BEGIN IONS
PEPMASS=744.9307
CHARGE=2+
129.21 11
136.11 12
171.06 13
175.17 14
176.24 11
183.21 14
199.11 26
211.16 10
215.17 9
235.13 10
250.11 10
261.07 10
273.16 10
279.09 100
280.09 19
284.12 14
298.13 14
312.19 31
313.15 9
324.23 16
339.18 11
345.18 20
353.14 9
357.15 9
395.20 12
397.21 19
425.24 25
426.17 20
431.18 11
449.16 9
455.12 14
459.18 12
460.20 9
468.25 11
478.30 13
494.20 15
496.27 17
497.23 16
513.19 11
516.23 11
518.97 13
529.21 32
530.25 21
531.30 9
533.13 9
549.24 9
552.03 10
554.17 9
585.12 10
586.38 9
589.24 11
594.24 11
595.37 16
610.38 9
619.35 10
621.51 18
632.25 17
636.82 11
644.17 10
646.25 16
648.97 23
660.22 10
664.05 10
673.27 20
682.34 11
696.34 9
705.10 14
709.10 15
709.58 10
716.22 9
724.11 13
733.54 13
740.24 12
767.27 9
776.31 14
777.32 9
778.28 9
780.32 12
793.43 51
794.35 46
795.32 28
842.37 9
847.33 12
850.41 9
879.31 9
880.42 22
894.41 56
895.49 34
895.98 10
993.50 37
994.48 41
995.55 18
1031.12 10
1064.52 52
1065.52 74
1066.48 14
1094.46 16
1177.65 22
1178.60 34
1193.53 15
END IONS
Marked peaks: a2 171.06, y1 175.17, b2 199.11, a3 284.12, b3 312.19, y3 345.18, a4 or y7(2+) 397.21, b4 425.24, y4 460.20, a5 468.25, b5-H2O 478.30, b5 496.27, b6 595.37, y6 696.34, y7 793.43, y8 894.41, y8 isotope 895.49, y9 993.50, y10 1064.52, y11 1177.65
Candidate: TPILAVTPHVDVAR
P(correct): 99%
Modifications: none; Chemical formula: C67H113N19O19; Error: +0.6 ppm; Intensity explained: 28%; Bond coverage: 10 of 13; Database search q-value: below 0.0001; Species: Trichodesmium erythraeum

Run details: This one is from Trichodesmium erythraeum IMS101. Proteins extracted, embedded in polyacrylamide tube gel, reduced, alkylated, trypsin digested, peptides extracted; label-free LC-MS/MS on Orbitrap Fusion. Conditions of this sample: strain: IMS101. Digestion enzyme: trypsin. Data were collected on Orbitrap Fusion. Fragment tolerance: 0.5 m/z.